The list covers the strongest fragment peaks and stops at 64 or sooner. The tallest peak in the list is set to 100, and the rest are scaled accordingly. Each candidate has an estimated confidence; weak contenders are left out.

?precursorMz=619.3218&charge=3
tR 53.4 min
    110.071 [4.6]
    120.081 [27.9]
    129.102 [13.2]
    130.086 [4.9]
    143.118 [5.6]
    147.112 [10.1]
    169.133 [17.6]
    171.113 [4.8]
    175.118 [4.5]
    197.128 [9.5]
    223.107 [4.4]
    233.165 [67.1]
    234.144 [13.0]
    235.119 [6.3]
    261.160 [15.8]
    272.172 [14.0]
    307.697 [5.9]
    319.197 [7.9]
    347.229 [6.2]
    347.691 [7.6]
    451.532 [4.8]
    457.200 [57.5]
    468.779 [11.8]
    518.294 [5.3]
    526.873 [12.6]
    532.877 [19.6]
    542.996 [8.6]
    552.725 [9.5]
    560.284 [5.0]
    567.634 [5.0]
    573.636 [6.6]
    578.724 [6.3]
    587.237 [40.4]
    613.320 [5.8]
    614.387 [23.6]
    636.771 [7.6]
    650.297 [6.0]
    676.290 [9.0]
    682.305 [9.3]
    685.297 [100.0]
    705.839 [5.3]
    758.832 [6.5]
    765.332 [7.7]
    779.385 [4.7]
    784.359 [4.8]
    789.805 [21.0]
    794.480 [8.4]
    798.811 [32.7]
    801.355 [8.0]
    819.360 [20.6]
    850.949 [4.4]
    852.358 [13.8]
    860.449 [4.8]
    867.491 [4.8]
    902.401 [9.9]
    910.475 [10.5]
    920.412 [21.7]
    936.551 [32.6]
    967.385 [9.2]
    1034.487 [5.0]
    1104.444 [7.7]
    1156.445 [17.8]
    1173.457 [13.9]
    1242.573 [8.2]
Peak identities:
ion	m/z
y1	147.112
y2	234.144
y3	347.229
y6	614.387
y6++	307.697
y9	936.551
y9++	468.779
y17+++	573.636
b2	235.119
b5	560.284
b8	819.360
b9	920.412
b12	1242.573
b14++	705.839
y1-H2O	129.102
y1-NH3	130.086
y7-NH3++	347.691
y17-H2O++	850.949
b8-H2O	801.355
b9-H2O	902.401
p-H2O+++	613.320
Imm-H	110.071
First choice: HPPVESGDTPKD[Dehydrated]PAVISK (highly likely)
Molecular formula: C82H130N22O27 | Calculated monoisotopic mass: 1854.9476 Da | Share of listed intensity explained: 26% | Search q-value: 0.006 | Protein: DNA (cytosine-5)-methyltransferase 3A (DNMT3A, Q9Y6K1) | Residues: 57-74 | Neutral mass: 1854.944 Da | Order taken from the database: P3-E5, S6-D8, P10-D12, P13-A14

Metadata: Biological source: Homo sapiens. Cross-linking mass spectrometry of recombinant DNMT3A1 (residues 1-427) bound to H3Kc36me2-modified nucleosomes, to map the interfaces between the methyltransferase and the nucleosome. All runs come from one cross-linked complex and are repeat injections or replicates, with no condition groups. Sample details: material: recombinant DNMT3A1 (1-427) in complex with H3Kc36me2 nucleosomes; treatment: EDC/sulfo-NHS cross-linking; extract: gel bands above DNMT3A1 1-427, tryptic digest. The enzyme used for digestion was trypsin. The experiment used Orbitrap Fusion Lumos as its mass spectrometer.